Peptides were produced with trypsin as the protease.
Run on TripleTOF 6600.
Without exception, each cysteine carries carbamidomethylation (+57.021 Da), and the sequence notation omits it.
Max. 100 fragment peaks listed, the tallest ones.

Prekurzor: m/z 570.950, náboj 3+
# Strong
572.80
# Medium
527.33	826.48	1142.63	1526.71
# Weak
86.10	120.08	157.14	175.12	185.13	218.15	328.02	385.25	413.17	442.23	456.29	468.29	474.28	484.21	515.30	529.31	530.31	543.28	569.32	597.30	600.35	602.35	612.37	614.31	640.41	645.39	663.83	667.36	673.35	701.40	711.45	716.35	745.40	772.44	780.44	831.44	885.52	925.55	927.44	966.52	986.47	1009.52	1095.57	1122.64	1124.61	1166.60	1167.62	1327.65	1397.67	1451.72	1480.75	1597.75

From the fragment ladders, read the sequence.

Precursor at m/z 570.950 and 3+, hence neutral mass 1709.828 Da.

y fragments, read from the C-terminus, starting with one water and one proton (19.018):
y1 175.12: +156.10 = R
y? 530.31: +355.19 = a gap, not read here
y? 667.36: +137.05 = H
y? 780.44: +113.08 = L/I
y? 966.52: +186.08 = W
y? 1095.57: +129.05 = E
y? 1166.60: +71.03 = A
y? 1397.67: +231.07 = a gap (could be A + C(+57.02), in either order)
y? 1526.71: +129.04 = E
y? 1597.75: +71.04 = A
Gap between the last y ion and the whole peptide (MH+): 113.09 = L/I

Sequence with mass gaps: LAE<gap 231.07>AEWLH<gap 355.19>R. L stands for leucine or isoleucine, which have the same mass.

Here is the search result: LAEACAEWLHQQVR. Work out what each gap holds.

Gap 231.07 -> AC(cam) (231.068)
Gap 355.19 -> QQV (355.186)
The whole peptide comes to 1709.831 Da, against 1709.828 measured.

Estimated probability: 99%
Identified fragments: {"86.10": "imm L/I", "157.14": "a2", "175.12": "y1", "185.13": "b2", "530.31": "y4", "663.83": "y10++", "667.36": "y5", "780.44": "y6", "966.52": "y7", "1095.57": "y8", "1166.60": "y9", "1397.67": "y11", "1526.71": "y12", "1597.75": "y13"}
Probably co-isolated: GAELATAPVWK (2+, m/z 571.81): b5 442.23, y4 529.31, y5 600.35, b7 614.31, y6 701.40, y7 772.44, y8 885.52